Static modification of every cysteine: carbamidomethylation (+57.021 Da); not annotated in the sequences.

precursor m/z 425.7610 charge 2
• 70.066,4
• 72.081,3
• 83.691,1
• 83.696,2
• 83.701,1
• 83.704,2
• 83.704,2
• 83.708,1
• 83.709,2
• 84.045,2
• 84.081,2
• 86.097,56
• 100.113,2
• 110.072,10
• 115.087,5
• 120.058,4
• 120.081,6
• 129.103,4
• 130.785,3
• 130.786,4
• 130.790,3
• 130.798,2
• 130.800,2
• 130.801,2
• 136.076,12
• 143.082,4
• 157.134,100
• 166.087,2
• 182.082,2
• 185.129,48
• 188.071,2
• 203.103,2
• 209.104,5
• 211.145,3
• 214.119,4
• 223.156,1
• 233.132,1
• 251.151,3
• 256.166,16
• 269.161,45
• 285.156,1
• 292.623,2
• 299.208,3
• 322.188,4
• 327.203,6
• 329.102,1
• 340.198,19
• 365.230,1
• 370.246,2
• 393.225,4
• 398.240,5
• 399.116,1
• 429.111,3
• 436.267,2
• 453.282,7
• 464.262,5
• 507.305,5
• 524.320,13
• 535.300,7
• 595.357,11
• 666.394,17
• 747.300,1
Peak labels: 269.161 is y2 +HI | 340.198 is y3 +A | 453.282 is y4 +L | 524.320 is y5 +A | 595.357 is y6 +A | 666.394 is y7 +A | 185.129 is b2 +AL | 256.166 is b3 +A | 327.203 is b4 +A | 398.240 is b5 +A | 251.151 is y2-H2O | 322.188 is y3-H2O | 157.134 is a2 | 299.208 is a4 | 370.246 is a5 | 115.087 is AA-CO internal | 143.082 is AA internal | 209.104 is AH internal | 214.119 is AAA internal | 393.225 is ALAH internal | 86.097 is immonium L/I | 110.072 is immonium H
Proposed peptides: {"ALAAALAHI": "99%"}
Mods: none; Elemental formula: C39H67N11O10; Theoretical neutral mass: 849.5072 Da; Intensity explained: 78%; Bond coverage: 6 of 8; Neutral mass: 849.507 Da; Order not shown by the fragments: A1-L2, H8-I9

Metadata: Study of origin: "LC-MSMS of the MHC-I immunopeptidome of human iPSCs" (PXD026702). The specimen is from Homo sapiens. Protease treatment was omitted before the peptides were measured. Spectrometer: Q Exactive HF.